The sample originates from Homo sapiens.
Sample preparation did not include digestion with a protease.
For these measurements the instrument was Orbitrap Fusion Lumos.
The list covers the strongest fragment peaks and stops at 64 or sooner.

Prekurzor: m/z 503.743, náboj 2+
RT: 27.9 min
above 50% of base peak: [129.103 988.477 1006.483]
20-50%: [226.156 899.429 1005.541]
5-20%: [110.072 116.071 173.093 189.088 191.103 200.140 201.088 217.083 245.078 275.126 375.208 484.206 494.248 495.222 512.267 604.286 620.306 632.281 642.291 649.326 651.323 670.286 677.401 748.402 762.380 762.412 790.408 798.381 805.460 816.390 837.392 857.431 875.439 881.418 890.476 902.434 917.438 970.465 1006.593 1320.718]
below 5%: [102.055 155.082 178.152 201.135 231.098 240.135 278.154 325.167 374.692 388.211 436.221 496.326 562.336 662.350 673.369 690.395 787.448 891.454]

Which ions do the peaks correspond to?
278.15  y2
375.21  y3
512.27  y4
649.33  y5
325.17  y5^2+
762.41  y6
891.45  y7
245.08  b2
495.22  b4
632.28  b5
857.43  b7
217.08  a2
604.29  a5
1006.48  p
102.06  imm. E
110.07  imm. H

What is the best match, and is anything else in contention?
  DEIHHPKM [0.99]

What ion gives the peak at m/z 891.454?
The signal at m/z 891.454 is annotated y7: the last 7 residues (EIHHPKM), charge 1+.